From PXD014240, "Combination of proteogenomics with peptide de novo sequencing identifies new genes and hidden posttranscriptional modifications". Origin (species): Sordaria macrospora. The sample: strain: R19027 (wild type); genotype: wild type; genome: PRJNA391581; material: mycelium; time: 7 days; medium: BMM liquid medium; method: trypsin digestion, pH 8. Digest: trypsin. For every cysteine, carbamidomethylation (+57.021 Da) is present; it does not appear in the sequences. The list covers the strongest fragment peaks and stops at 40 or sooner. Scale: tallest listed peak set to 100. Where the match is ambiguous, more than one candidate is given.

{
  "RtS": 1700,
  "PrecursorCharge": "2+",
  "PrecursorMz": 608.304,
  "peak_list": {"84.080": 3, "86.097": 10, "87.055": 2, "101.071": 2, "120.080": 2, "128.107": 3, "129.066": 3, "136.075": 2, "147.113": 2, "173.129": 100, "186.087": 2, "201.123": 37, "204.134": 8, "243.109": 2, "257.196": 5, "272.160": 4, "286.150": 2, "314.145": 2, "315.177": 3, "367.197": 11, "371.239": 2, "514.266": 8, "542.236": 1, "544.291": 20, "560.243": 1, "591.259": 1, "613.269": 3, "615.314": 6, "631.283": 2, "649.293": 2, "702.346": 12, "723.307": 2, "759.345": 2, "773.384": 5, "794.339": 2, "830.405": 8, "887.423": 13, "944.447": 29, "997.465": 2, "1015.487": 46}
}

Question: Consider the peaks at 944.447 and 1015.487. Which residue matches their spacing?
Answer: It works out to 71.040, which fits alanine (A) (residue mass 71.037).

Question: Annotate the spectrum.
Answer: 84.080 Imm-K-NH3, 86.097 Imm-L/I, 101.071 int AG-CO, 120.080 Imm-F, 129.066 int AG, 136.075 Imm-Y, 147.113 y1, 173.129 a2, 186.087 int AGG, 201.123 b2, 204.134 y2, 243.109 int AGGG, 272.160 b3, 367.197 y3, 514.266 b7, 615.314 y5, 702.346 b9, 773.384 y7, 830.405 y8, 887.423 y9, 944.447 y10, 997.465 y11-H2O, 1015.487 y11

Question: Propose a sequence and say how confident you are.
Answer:
  SIAGGGASTFYGK	99%

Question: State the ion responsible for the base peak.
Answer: For m/z 173.129, the assignment is a2: the first 2 residues (SI), charge 1+, minus CO.

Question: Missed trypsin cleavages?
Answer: None.

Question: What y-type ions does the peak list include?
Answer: y1, y2, y3, y5, y7, y8, y9, y10 and y11.

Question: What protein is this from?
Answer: methylmalonate-semialdehyde dehydrogenase (CoA acylating) (SMACR_04851, A0A8S8ZY10), residues 540 to 552.